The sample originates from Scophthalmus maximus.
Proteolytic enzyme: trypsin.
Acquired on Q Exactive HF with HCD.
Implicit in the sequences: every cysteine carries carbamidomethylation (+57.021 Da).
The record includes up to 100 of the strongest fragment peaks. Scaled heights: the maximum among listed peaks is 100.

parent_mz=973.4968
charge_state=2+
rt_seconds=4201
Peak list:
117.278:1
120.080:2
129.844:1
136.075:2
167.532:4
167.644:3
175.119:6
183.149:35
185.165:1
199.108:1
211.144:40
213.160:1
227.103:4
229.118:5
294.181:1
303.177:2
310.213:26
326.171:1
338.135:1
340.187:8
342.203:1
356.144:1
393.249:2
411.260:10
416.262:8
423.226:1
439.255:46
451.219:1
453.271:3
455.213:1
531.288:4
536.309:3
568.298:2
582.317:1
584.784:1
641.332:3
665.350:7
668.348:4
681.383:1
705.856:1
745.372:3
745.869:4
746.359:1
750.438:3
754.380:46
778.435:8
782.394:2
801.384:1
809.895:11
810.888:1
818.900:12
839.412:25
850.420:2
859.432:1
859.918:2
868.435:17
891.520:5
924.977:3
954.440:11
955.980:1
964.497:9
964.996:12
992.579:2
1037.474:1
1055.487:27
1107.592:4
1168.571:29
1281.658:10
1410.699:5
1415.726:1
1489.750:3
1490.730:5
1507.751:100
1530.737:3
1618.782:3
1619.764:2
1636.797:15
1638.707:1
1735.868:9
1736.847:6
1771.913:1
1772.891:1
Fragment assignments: y1 +R (175.119), y2 +Q (303.177), y3 +L (416.262), y4 +D (531.288), y5 +H (668.348), y6 +N (782.394), y7 +G (839.412), y8 +D (954.440), y9 +T (1055.487), y10 +L (1168.571), y10^2 (584.784), y11 +I (1281.658), y11^2 (641.332), y12 +E (1410.699), y12^2 (705.856), y13 +P (1507.751), y13^2 (754.380), y14 +E (1636.797), y14^2 (818.900), y15 +V (1735.868), y15^2 (868.435), y16^2 +I (924.977), b2 +PI (211.144), b3 +V (310.213), b4 +E (439.255), b5 +P (536.309), b6 +E (665.350), b7 +I (778.435), b8 +L (891.520), b10 +TD (1107.592), b13 +GNH (1415.726), b14 +D (1530.737), y9-H2O (1037.474), y13-H2O (1489.750), y13-NH3 (1490.730), y13-H2O^2 (745.372), y13-NH3^2 (745.869), y14-H2O (1618.782), y14-NH3 (1619.764), y14-H2O^2 (809.895), y15-H2O^2 (859.432), y15-NH3^2 (859.918), a2 (183.149), a4 (411.260), a7 (750.438), precursor-H2O^2 (964.497), precursor-NH3^2 (964.996), int. IV-CO (185.165), int. EP-CO (199.108), int. IV (213.160), int. EP (227.103), int. VE (229.118), int. VEP (326.171), int. EPE-H2O (338.135), int. PEI (340.187), int. IVE (342.203), int. EPE (356.144), int. PEIL (453.271), int. VEPE (455.213)
Possible peptides:
1. PIVEPEILTDGNHDLQR - high
Theoretical neutral mass: 1944.9905 Da
Precursor mass error: -5.9 ppm
Matched intensity: 94%
Precursor neutral mass: 1944.979 Da
Termini: one end was not made by the enzyme
Stretches of unproven order: none